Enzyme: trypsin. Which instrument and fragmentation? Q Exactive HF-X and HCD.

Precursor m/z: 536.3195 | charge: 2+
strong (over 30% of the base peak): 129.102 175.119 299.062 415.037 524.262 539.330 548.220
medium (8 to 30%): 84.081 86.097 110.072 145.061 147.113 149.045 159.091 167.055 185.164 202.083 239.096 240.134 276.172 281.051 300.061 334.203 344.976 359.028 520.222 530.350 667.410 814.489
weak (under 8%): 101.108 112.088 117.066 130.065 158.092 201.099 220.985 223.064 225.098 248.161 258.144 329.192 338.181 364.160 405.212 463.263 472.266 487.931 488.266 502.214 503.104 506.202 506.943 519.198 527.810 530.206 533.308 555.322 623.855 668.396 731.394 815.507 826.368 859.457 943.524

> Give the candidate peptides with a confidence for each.
- KEFKPLPGR: 0.99

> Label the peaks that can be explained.
y1 175.119
y3 329.192
y5 539.330
y7 814.489
y8 943.524
y8(2+) 472.266
b2 258.144
b3 405.212
b4 533.308
y1-17 158.092
y8-18(2+) 463.263
b2-18 240.134
a1 101.108
p-17(2+) 527.810
immonium K-17 84.081
immonium L/I 86.097
immonium R-17 112.088

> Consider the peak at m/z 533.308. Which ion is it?
Peak at m/z 533.308, assigned b4: the first 4 residues (KEFK), charge 1+.